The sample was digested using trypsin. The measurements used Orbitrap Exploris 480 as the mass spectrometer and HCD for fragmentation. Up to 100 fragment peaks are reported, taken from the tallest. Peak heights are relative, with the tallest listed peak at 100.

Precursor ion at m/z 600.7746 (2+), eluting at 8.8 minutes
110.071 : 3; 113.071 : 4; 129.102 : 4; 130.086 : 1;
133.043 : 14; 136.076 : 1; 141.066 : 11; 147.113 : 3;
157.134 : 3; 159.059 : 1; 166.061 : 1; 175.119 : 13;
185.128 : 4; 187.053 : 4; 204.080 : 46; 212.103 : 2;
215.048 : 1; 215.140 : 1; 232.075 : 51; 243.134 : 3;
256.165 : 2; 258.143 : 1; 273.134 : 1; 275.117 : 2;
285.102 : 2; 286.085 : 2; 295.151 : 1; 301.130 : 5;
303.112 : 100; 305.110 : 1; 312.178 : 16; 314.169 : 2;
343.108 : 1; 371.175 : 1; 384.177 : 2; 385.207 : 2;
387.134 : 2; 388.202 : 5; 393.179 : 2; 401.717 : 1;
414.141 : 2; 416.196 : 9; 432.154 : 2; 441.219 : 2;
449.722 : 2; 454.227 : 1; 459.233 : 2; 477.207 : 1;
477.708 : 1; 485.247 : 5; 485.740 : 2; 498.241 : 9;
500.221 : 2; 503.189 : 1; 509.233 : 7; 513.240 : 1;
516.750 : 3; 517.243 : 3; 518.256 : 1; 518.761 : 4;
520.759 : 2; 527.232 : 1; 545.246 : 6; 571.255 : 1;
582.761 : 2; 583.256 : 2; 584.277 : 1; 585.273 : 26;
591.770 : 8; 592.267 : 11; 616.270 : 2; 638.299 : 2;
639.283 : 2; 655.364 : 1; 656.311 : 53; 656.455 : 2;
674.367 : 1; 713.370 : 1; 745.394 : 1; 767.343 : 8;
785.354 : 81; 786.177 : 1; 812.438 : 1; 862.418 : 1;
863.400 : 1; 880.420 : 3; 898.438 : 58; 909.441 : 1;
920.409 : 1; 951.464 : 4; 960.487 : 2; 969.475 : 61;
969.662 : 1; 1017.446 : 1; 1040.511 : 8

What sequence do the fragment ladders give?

The 2+ precursor ion, m/z 600.7746, has neutral mass 1199.535 Da.

The y series is read from the C-terminus and starts from water plus a proton (19.018):
y1 175.119: +156.101 = R
y2 312.178: +137.059 = H
y3 441.219: +129.041 = E
y4 498.241: +57.022 = G
y5 585.273: +87.032 = S
y6 656.311: +71.038 = A
y7 785.354: +129.043 = E
y8 898.438: +113.084 = L/I
y9 969.475: +71.037 = A
y10 1040.511: +71.036 = A
What is left from the last y ion to MH+: 160.03 = C(+57.02)

Starting from a proton (1.007), the b series reads from the N-terminus:
b2 232.075: +231.068 = possibly A + C(+57.02) (order not shown)
b3 303.112: +71.037 = A
b4 416.196: +113.084 = L/I
b6 616.270: +200.074 = possibly A + E (order not shown)

The match is C[Carbamidomethyl]AALEASGEHR (calculated mass 1199.535 Da). Caveat: nothing in these steps tells L from I.

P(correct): 99%
Marked peaks:
* 303.112 = b3+
* 785.354 = y7+
* 969.475 = y9+
* 898.438 = y8+
* 656.311 = y6+
* 232.075 = b2+
* 204.080 = a2+
* 585.273 = y5+
* 312.178 = y2+
* 133.043 = a1+
* 175.119 = y1+
* 592.267 = precursor-NH3++
* 498.241 = y4+
* 416.196 = b4+
* 767.343 = y7-H2O+
* 1040.511 = y10+
* 591.770 = precursor-H2O++
* 388.202 = a4+
* 185.128 = int. AL
* 951.464 = y9-H2O+
* 110.071 = imm. H
* 157.134 = int. AL-CO
* 243.134 = int. LE
* 880.420 = y8-H2O+
* 449.722 = y8++
* 639.283 = y6-NH3+
* 393.179 = y7++
* 275.117 = a3+
* 385.207 = int. AALE
* 616.270 = b6+
* 314.169 = int. ALE
* 638.299 = y6-H2O+
* 285.102 = b3-H2O+
* 384.177 = y7-H2O++
* 441.219 = y3+
* 520.759 = y10++
* 256.165 = int. AAL
* 527.232 = b5-H2O+
* 295.151 = y2-NH3+
* 215.140 = int. LE-CO